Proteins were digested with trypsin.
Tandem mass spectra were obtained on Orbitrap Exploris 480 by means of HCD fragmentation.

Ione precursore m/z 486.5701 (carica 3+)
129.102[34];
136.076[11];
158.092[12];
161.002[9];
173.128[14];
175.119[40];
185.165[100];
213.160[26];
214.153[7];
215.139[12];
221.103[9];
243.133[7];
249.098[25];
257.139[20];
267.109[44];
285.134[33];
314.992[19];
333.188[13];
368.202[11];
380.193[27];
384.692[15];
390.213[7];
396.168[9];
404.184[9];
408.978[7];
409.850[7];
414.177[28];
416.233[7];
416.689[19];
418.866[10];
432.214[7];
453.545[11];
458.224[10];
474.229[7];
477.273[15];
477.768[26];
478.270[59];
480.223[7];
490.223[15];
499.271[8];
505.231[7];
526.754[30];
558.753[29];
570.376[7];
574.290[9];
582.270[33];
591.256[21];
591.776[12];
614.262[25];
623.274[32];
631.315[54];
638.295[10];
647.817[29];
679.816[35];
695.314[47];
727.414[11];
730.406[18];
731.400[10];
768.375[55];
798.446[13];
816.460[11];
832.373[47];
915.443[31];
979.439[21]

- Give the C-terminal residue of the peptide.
  The residue is arginine (R).

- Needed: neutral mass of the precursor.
  1456.688 Da, which is the difference m/z − 1.00728 multiplied by 3.

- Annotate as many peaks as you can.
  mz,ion
175.119,y1
333.188,y3
480.223,y4
638.295,y6
695.314,y7
832.373,y8
416.689,y8++
979.439,y9
490.223,y9++
558.753,y10++
623.274,y11++
679.816,y12++
453.545,y12+++
213.160,b2
158.092,y1-NH3
574.290,y6-CH4SO
631.315,y7-CH4SO
768.375,y8-CH4SO
384.692,y8-CH4SO++
915.443,y9-CH4SO
458.224,y9-CH4SO++
526.754,y10-CH4SO++
647.817,y12-CH4SO++
185.165,a2
380.193,int(LEH)
396.168,int(EHF-H2O)
414.177,int(EHF)

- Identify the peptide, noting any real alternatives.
  VLEHFHGGTM(+15.99)TGR 99%